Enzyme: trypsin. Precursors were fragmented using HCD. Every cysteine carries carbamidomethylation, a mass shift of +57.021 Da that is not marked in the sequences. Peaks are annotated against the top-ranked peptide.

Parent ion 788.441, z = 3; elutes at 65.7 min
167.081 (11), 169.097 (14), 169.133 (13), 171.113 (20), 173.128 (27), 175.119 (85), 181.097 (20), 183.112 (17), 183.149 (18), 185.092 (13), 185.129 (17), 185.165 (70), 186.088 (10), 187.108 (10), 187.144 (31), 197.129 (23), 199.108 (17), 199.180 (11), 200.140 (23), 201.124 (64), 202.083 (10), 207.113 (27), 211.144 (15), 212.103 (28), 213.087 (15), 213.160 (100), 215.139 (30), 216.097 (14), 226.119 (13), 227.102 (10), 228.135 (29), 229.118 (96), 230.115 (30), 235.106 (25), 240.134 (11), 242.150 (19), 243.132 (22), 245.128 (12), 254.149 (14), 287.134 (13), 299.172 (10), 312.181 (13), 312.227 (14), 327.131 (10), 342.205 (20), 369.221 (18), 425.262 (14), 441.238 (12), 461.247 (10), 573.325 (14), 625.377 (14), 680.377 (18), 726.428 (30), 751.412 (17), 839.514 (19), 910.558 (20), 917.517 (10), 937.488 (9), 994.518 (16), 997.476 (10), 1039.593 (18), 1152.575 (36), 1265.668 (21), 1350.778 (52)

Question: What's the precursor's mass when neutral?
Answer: 2362.301 Da = 3 × (m/z − 1.00728).

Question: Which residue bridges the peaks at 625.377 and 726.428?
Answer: The observed gap, 101.051, agrees with the residue mass of threonine (T), 101.048.

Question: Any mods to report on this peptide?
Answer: No, nothing to report.

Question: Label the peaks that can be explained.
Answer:
229.12	b2+
175.12	y1+
201.12	a2+
1350.78	y12+
726.43	y6+
342.21	b3+
910.56	y8+
839.51	y7+
1039.59	y9+
625.38	y5+
425.26	y3+
312.18	y2+
287.13	internal TQG
441.24	internal PTLE
299.17	internal QGL

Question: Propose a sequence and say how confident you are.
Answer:
* VELASNTQGLPTLEALTTVLHR - high

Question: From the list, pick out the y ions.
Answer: y1, y2, y3, y5, y6, y7, y8, y9 and y12.